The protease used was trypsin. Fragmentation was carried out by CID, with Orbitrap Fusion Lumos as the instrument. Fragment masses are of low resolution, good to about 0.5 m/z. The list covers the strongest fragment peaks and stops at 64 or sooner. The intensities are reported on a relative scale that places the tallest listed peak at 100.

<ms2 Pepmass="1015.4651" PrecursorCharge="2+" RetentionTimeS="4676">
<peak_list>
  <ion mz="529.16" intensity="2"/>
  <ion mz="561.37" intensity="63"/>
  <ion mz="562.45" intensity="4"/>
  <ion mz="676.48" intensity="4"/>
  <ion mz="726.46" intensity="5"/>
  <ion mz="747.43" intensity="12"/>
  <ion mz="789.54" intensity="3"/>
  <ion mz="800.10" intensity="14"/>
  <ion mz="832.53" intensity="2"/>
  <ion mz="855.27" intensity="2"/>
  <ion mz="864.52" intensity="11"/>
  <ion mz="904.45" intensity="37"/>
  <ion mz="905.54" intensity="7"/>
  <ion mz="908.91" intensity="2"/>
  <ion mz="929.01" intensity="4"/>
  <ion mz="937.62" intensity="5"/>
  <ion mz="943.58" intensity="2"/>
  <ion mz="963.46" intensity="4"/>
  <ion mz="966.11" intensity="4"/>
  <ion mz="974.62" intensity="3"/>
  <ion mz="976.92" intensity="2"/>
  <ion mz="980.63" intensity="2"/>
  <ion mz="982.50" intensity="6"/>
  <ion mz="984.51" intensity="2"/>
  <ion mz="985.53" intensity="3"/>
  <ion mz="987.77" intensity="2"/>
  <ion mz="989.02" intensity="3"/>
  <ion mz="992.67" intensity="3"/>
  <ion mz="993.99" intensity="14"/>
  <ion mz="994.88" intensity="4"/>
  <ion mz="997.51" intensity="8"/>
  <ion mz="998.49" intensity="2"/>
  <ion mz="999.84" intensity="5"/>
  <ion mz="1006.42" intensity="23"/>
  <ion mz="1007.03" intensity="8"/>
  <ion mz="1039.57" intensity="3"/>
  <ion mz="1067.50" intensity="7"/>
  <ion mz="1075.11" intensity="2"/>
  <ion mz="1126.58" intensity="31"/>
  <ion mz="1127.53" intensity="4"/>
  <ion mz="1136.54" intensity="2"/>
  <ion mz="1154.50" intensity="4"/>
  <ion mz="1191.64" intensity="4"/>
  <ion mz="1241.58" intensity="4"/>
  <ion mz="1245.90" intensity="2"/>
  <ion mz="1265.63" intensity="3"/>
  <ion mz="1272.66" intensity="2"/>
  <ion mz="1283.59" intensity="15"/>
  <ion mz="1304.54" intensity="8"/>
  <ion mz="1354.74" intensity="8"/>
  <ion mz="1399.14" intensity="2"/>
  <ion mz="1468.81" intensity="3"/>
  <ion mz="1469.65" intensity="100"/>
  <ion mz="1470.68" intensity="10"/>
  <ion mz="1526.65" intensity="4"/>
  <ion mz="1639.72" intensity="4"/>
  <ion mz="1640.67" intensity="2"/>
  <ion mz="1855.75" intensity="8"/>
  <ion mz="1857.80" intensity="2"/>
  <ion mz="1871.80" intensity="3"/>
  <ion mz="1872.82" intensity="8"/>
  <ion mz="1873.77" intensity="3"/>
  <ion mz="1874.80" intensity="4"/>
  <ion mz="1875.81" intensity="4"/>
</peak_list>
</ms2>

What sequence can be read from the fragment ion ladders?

The precursor, m/z 1015.4651 with charge state 2+, has neutral mass 2028.916 Da.

Take water plus a proton (19.018) as the start and read the y series from the C-terminus:
y? 561.37: +542.35 = an unread stretch
y? 676.48: +115.11 = D
y? 747.43: +70.95 = A
y? 963.46: +216.03 = possibly D + T, or E + S
y? 1126.58: +163.12 = Y
y? 1241.58: +115.00 = D
Subtracting the last y ion from MH+: 788.34 = an unread stretch

b series from the N-terminal end, starting value H+ (1.007):
b? 789.54: +788.53 = an unread stretch
b? 904.45: +114.91 = D
b? 1067.50: +163.05 = Y
b? 1154.50: +87.00 = S
b? 1283.59: +129.09 = E
b? 1354.74: +71.15 = A
b? 1469.65: +114.91 = D
b? 1526.65: +57.00 = G
b? 1639.72: +113.07 = L/I
b? 1855.75: +216.03 = possibly D + T, or E + S
Last b ion to whole peptide (MH+, less water): 156.16 = R

Combined: [gap 788.53]DYSEADGL[gap 216.03]R. These steps give only the mass of each gap. Read L as L or I.

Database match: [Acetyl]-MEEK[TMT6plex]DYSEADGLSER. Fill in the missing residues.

788.53: [Acetyl]-MEEK[TMT6plex], 788.394 by calculation
216.03: SE, 216.075 by calculation
Whole peptide: calculated 2028.915 Da, measured 2028.916.

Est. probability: 99%
Annotated peaks:
  561.37 y5
  562.45 y5 isotope
  676.48 y6
  747.43 y7
  789.54 b4
  800.10 y12++
  864.52 y13++
  904.45 b5
  905.54 b5 isotope
  963.46 y9
  1006.42 parent-H2O++
  1039.57 a6
  1067.50 b6
  1126.58 y10
  1127.53 y10 isotope
  1136.54 b7-H2O
  1154.50 b7
  1241.58 y11
  1265.63 b8-H2O
  1283.59 b8
  1354.74 b9
  1469.65 b10
  1470.68 b10 isotope
  1526.65 b11
  1639.72 b12
  1640.67 b12 isotope
  1855.75 b14